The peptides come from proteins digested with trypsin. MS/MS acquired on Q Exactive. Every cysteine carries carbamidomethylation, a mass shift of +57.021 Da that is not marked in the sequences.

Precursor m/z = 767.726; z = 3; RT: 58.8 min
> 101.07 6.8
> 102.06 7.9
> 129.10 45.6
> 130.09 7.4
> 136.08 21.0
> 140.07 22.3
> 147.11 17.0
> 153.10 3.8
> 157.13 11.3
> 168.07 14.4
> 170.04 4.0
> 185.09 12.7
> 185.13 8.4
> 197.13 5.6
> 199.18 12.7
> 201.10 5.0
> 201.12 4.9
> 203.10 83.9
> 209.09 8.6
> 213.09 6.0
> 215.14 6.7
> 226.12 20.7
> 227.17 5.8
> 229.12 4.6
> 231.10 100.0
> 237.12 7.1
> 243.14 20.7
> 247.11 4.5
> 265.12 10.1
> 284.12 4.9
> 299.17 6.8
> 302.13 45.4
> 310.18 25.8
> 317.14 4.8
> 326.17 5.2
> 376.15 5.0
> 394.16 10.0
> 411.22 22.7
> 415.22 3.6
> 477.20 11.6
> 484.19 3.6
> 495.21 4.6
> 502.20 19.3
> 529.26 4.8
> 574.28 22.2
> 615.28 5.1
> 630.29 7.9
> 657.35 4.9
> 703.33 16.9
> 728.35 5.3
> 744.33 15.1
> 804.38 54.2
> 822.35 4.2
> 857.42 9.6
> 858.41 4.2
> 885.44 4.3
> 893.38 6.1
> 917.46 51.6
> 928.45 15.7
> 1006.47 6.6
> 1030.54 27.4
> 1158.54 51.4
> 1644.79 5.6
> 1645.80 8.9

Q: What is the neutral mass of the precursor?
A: 2300.156 Da [(m/z − 1.00728) × 3].

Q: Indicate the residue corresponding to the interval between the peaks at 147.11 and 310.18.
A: Gap of 163.07 observed, consistent with residue mass 163.06 for tyrosine (Y).

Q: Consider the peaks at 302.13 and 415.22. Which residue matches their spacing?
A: They sit 113.09 apart, and that matches leucine or isoleucine (L/I) (residue mass 113.08).

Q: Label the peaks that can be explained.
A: 147.11 [y1 +K]; 310.18 [y2 +Y]; 411.22 [y3 +T]; 574.28 [y4 +Y]; 703.33 [y5 +E]; 804.38 [y6 +T]; 917.46 [y7 +I]; 1030.54 [y8 +L]; 231.10 [b2 +TE]; 302.13 [b3 +A]; 415.22 [b4 +L]; 529.26 [b5 +N]; 657.35 [b6 +K]; 885.44 [b8 +PM]; 1158.54 [b11 +GTD]; 129.10 [y1-H2O]; 130.09 [y1-NH3]; 213.09 [b2-H2O]; 284.12 [b3-H2O]; 203.10 [a2]; 157.13 [internal-AL-CO]; 185.13 [internal-AL]; 197.13 [internal-IT-H2O]; 199.18 [internal-IL-CO]; 201.12 [internal-DI-CO]; 215.14 [internal-IT]; 227.17 [internal-IL]; 229.12 [internal-DI]; 237.12 [internal-YT-CO]; 243.14 [internal-NK]; 247.11 [internal-YT-H2O]; 265.12 [internal-YT]; 299.17 [internal-ALN]; 376.15 [internal-TEY-H2O]; 394.16 [internal-TEY]; 495.21 [internal-TEYT]; 502.20 [internal-PMGTD]; 615.28 [internal-PMGTDI]; 102.06 [imm. E]; 136.08 [imm. Y]

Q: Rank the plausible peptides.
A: TEALNKPMGTDILITEYTYK, probability 0.99

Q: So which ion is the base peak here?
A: The peak at m/z 231.10 is assigned to b2, which represents the first 2 residues (TE), charge 1+.

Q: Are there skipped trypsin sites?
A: No site was missed.

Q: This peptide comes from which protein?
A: HAMP domain-containing protein (HMPREF9195_01860, A0AA87TEF3, Treponema medium), residues 546 to 565.